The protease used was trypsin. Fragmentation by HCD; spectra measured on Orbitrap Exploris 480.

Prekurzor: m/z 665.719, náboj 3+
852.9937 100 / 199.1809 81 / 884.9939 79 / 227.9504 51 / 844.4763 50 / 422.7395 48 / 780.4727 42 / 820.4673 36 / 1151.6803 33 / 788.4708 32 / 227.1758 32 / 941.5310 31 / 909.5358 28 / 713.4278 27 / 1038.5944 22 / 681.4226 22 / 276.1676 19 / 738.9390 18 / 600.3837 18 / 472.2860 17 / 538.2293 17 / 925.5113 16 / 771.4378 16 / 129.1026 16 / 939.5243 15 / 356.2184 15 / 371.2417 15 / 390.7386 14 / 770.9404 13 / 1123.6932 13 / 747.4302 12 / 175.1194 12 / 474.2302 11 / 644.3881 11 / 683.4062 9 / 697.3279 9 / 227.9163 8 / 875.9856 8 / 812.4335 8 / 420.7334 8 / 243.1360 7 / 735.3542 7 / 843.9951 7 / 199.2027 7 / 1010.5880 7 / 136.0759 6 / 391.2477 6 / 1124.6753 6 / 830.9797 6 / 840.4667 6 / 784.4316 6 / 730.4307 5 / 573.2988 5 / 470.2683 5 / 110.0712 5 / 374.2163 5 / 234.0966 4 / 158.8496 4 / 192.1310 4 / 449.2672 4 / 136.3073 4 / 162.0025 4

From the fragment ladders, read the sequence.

Converting the precursor at m/z 665.719 (3+) to neutral mass gives 1994.135 Da.

y series read C-terminus first; origin at water plus a proton (19.018):
y1 175.1194: +156.1016 = R
y3 371.2417: +196.1223 = a gap that fits P + V (order open)
y4 472.2860: +101.0443 = T
y5 600.3837: +128.0977 = K
y6 747.4302: +147.0465 = M(+15.99)
y7 844.4763: +97.0461 = P
Taking the last y ion from MH+ leaves 1150.67 = an unread stretch

b series, reading in from the N-terminus, initial value a proton (1.007):
b2 227.1758: +226.1685 = perhaps L/I + L/I
b3 356.2184: +129.0426 = E
b ion 840.4667: +484.2483 = an unread stretch
b ion 939.5243: +99.0576 = V
b ion 1038.5944: +99.0701 = V
b ion 1151.6803: +113.0859 = L/I

What the steps support is {226.1685}E{484.2483}VVLPM(ox)KT{196.1223}R; they leave the rest open. Mass does not tell L from I, so L stands for either.

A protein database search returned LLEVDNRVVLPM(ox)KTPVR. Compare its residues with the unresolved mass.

226.1685 = LL (calculated 226.168)
484.2483 = VDNR (calculated 484.239)
196.1223 = PV (calculated 196.121)
Its calculated mass is 1994.135 Da, and the precursor gives 1994.135.

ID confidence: firm
Ion assignments: {"852.9937": "y15-CH4SO++", "199.1809": "a2", "884.9939": "y15++", "844.4763": "y7", "422.7395": "y7++", "780.4727": "y7-CH4SO", "820.4673": "y14++", "1151.6803": "b10", "788.4708": "y14-CH4SO++", "227.1758": "b2", "941.5310": "y16++", "909.5358": "y16-CH4SO++", "713.4278": "y12++", "1038.5944": "b9", "681.4226": "y12-CH4SO++", "738.9390": "y13-CH4SO++", "600.3837": "y5", "472.2860": "y4", "771.4378": "y13++ M+1", "939.5243": "b8", "356.2184": "b3", "371.2417": "y3", "390.7386": "y7-CH4SO++", "770.9404": "y13++", "1123.6932": "a10", "747.4302": "y6", "175.1194": "y1", "644.3881": "precursor-CH4SO+++", "875.9856": "y15-H2O++", "420.7334": "b7++", "243.1360": "internal LE", "840.4667": "b7", "470.2683": "b8++", "374.2163": "y6++"}